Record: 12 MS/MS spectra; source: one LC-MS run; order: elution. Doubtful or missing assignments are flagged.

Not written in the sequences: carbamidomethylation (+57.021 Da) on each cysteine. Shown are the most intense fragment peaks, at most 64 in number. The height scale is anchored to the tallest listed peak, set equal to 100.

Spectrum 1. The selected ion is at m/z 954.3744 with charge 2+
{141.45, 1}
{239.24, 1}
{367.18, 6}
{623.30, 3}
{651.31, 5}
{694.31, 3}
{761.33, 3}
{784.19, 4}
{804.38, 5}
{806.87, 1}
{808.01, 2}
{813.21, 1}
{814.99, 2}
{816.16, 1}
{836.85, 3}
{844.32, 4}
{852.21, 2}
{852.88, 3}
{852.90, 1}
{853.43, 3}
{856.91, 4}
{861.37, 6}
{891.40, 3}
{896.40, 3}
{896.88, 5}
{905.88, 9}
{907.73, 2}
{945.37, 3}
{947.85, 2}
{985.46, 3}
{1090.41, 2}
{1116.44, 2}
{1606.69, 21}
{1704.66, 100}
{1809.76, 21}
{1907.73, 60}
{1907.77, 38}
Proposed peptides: not identified

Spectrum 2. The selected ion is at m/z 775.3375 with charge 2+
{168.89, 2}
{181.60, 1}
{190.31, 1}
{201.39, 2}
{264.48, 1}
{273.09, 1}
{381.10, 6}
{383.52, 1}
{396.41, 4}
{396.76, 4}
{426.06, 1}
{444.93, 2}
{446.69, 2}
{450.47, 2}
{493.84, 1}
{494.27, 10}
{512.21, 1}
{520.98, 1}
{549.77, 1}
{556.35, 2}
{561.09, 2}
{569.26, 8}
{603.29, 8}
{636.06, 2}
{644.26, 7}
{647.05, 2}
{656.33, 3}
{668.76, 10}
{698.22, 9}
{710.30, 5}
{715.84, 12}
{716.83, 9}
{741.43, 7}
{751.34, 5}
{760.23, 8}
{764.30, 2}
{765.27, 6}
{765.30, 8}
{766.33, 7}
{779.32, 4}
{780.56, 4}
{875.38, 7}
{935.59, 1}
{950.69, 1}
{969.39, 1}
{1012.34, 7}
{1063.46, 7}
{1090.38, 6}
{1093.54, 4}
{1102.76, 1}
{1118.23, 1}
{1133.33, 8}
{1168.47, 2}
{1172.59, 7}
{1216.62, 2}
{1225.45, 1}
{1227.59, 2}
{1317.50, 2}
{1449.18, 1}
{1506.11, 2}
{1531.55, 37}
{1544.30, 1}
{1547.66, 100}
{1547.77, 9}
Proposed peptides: unidentified

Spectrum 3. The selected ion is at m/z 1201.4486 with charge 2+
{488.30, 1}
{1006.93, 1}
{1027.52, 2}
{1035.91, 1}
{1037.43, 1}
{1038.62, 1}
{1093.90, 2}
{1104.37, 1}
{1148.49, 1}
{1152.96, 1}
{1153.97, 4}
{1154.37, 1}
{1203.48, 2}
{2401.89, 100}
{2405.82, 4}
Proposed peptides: unidentified

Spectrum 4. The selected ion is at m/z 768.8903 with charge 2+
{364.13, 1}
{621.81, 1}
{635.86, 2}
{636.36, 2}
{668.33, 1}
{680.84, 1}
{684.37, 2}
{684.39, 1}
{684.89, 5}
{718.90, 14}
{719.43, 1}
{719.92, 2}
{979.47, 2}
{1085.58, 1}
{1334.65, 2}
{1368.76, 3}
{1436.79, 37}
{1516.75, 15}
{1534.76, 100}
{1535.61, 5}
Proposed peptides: no peptide assigned

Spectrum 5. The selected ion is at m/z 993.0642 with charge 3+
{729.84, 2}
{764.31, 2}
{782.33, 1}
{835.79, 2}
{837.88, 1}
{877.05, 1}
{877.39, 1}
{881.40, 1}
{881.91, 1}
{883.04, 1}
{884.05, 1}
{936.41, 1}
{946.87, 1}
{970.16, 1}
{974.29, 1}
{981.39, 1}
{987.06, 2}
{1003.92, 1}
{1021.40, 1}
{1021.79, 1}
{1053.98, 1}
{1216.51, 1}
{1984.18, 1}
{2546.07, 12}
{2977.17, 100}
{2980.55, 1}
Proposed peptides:
1. Y[Phospho]STPTY[Phospho]TGGQSESHVQSASEDTVTER: outside chance, 20%
2. YST[Phospho]PTY[Phospho]TGGQSESHVQSASEDTVTER: outside chance, 15%
3. YS[Phospho]TPTY[Phospho]TGGQSESHVQSASEDTVTER: outside chance, 10%
4. none of these: uncertain, 55%
Fragment assignments, assuming the first: 729.84 -> y13 2+ | 837.88 -> y15 2+ | 881.40 -> y16 2+ | 974.29 -> b7 | 987.06 -> precursor-H2O 3+ | 1216.51 -> y22-NH3 2+ | 2546.07 -> y23 | 2977.17 -> precursor

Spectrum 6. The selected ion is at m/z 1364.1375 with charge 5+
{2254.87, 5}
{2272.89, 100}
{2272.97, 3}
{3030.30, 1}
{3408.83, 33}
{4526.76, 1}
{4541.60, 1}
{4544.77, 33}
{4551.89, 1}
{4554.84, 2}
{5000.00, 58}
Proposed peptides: none found

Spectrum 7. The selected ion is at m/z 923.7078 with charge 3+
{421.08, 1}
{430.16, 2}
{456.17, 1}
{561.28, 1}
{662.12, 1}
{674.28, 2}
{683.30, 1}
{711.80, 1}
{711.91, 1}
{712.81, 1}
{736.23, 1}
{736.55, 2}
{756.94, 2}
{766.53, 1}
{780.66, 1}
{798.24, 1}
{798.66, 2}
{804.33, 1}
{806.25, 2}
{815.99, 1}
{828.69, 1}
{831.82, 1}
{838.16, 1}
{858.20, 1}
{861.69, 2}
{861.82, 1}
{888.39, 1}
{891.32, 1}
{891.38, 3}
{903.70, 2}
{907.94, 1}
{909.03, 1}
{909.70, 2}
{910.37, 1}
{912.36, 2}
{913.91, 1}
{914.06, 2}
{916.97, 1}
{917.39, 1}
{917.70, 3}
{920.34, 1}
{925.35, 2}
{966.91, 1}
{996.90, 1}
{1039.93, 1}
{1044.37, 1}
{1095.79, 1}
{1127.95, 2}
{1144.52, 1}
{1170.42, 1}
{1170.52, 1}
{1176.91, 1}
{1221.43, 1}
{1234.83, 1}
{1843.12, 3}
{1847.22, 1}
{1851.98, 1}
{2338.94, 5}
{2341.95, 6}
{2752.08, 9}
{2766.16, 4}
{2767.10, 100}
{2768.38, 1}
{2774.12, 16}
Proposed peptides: unassigned

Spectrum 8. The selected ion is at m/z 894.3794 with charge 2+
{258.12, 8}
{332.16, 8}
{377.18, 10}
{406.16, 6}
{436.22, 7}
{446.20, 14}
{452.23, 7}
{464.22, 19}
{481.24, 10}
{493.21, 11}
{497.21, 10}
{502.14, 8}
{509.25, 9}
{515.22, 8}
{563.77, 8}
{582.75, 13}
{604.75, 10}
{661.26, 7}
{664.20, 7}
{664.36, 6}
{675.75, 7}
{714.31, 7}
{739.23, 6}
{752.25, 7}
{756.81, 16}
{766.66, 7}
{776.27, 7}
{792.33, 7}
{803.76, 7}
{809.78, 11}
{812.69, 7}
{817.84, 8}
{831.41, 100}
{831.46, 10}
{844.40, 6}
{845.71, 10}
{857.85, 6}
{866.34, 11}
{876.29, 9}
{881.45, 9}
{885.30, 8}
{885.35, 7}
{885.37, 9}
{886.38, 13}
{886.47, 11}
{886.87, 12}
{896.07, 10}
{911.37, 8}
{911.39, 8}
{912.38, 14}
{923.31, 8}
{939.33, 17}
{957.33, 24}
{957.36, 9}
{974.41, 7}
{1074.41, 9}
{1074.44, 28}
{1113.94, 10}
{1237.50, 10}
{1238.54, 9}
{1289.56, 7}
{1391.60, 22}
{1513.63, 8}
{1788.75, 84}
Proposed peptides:
1. GFATSSYY[Phospho]PPAGGGYGR: secure, 98%
Intensity explained: 35%; Protein match: Homeobox protein Hox-B6 (HOXB6, P17509); Organism: Homo sapiens; Stretches of unproven order: G1-F2, P9-G12, G14-R17
Fragment assignments: 377.18 -> b4 | 446.20 -> b5-H2O | 452.23 -> y4 | 464.22 -> b5 | 509.25 -> y5 | 714.31 -> b7 | 756.81 -> y14 2+ | 792.33 -> y15 2+ | 831.41 -> y9 | 885.37 -> precursor-H2O 2+ | 939.33 -> b8-H2O | 957.33 -> b8 | 1074.44 -> y10 | 1237.50 -> y11

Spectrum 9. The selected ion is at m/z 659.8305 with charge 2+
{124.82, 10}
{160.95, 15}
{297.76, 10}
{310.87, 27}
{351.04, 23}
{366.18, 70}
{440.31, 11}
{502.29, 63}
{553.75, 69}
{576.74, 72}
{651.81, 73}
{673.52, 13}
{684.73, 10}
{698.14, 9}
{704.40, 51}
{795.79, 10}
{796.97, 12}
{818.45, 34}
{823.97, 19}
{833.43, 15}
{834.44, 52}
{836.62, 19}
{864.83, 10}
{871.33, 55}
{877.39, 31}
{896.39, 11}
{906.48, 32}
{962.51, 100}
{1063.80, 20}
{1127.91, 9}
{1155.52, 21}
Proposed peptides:
1. ENLEEEAIIMK: uncertain, 45%
2. none of these: uncertain, 55%
Fragment assignments: 704.40 -> y6 | 833.43 -> y7 | 962.51 -> y8 | 1155.52 -> b10-NH3

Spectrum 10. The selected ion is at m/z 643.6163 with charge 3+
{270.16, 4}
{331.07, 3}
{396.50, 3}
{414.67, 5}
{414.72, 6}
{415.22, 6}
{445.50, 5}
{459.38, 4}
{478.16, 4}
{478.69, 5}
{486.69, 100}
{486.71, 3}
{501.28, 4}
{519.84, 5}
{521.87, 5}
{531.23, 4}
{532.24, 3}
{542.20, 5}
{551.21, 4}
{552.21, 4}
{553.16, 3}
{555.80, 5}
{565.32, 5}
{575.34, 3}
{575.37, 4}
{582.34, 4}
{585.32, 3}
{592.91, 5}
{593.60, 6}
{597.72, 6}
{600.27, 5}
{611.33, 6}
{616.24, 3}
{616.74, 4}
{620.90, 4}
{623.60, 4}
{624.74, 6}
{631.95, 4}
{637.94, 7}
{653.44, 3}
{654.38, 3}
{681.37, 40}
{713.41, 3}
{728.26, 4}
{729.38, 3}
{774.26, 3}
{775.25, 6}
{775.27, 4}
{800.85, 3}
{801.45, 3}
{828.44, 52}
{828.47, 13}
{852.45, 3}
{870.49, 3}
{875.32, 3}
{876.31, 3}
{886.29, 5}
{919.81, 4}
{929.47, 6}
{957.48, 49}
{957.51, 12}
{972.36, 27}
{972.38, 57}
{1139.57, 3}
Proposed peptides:
1. DIRPGAAFEPTY[Phospho]IY[Phospho]R: probable, 90%
Intensity explained: 53%; Protein match: Ubiquitin carboxyl-terminal hydrolase 10 (USP10, Q14694); Organism: Homo sapiens; Stretches of unproven order: D1-A7, I13-R15
Fragment assignments: 414.72 -> b8 2+ | 415.22 -> b8 2+ isotope | 486.69 -> y6 2+ | 531.23 -> y3 | 542.20 -> y7-H2O 2+ | 551.21 -> y7 2+ | 624.74 -> y8 2+ | 637.94 -> precursor-NH3 3+ | 681.37 -> b7 | 774.26 -> y4 | 828.44 -> b8 | 875.32 -> y5 | 957.48 -> b9 | 972.36 -> y6

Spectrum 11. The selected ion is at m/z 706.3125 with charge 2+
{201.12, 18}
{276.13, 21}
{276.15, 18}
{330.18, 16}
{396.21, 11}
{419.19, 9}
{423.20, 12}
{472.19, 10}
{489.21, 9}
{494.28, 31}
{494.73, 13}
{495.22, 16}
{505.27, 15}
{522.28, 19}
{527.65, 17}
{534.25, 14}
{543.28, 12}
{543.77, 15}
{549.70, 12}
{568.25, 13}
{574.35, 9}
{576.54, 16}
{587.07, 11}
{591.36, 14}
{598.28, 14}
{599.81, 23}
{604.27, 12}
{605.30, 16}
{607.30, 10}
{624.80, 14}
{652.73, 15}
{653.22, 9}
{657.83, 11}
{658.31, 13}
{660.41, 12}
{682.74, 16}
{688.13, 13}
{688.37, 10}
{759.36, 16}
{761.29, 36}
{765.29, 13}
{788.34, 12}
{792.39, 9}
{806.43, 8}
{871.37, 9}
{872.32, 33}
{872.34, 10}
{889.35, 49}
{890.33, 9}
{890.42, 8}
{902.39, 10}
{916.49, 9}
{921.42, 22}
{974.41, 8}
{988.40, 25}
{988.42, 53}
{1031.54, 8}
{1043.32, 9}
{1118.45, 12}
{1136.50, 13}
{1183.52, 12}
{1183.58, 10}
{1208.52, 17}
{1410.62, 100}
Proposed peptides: no peptide assigned

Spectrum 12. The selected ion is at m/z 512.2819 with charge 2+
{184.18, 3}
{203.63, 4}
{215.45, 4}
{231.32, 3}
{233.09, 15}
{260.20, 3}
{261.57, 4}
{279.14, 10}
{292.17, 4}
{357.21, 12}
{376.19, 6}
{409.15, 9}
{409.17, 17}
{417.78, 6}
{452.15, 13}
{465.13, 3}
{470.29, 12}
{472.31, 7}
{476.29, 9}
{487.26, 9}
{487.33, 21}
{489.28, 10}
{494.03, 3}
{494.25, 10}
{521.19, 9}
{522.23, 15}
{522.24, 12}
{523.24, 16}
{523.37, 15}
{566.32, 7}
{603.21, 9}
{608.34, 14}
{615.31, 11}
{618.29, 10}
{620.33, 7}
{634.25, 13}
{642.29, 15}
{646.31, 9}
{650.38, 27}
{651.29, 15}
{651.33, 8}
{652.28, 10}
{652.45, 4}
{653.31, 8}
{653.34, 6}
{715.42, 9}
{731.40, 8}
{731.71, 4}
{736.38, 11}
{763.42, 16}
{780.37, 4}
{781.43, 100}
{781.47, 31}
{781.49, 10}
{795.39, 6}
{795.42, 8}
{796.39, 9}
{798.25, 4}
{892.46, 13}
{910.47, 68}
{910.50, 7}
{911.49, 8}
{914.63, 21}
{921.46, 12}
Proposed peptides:
1. LEMYNILK: secure, 98%
Intensity explained: 37%; Protein match: Threonine--tRNA ligase 1, cytoplasmic (TARS1, P26639); Organism: Homo sapiens; Stretches of unproven order: L7-K8
Fragment assignments: 260.20 -> y2 | 409.15 -> internal-MYN | 470.29 -> y4-NH3 | 487.33 -> y4 | 522.24 -> internal-MYNI | 634.25 -> b5-NH3 | 650.38 -> y5 | 651.29 -> b5 | 781.43 -> y6 | 892.46 -> y7-H2O | 910.47 -> y7

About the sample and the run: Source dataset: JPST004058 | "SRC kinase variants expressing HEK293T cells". This one is from Homo sapiens. Recorded for this sample: strain: HEK293T; material: cell lysate; extract: TiO2 phosphopeptide enrichment. The peptides come from proteins digested with trypsin.